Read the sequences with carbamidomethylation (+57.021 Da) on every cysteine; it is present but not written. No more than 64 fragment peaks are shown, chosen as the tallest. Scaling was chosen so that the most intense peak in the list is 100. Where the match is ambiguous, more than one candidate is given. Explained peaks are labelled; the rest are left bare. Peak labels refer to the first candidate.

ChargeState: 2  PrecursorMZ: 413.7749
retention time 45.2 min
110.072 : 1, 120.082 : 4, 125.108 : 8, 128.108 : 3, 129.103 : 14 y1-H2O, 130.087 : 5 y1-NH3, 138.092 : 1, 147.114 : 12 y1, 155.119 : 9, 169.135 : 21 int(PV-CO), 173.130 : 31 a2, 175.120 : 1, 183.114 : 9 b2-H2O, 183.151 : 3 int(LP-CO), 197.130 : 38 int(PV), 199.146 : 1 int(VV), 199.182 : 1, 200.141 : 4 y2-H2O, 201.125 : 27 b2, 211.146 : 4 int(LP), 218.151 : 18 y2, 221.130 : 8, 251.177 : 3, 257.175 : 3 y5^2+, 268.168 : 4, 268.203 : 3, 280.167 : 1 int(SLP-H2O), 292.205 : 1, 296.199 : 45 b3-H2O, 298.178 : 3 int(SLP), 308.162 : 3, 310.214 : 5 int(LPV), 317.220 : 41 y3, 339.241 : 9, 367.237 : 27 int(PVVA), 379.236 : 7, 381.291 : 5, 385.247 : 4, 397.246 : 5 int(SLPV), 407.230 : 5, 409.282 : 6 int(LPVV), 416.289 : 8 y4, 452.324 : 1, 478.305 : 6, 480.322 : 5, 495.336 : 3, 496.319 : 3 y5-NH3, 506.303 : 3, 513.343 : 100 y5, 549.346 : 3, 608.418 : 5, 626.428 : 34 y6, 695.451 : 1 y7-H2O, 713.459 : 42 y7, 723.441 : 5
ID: LSLPVVAK (near certain)
Molecular formula: C39H71N9O10
Explained intensity: 82%
Neutral mass: 825.535 Da
Order not fixed by the main ion series: none

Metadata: The sample analysed here came from Homo sapiens. How were the ions fragmented? By HCD.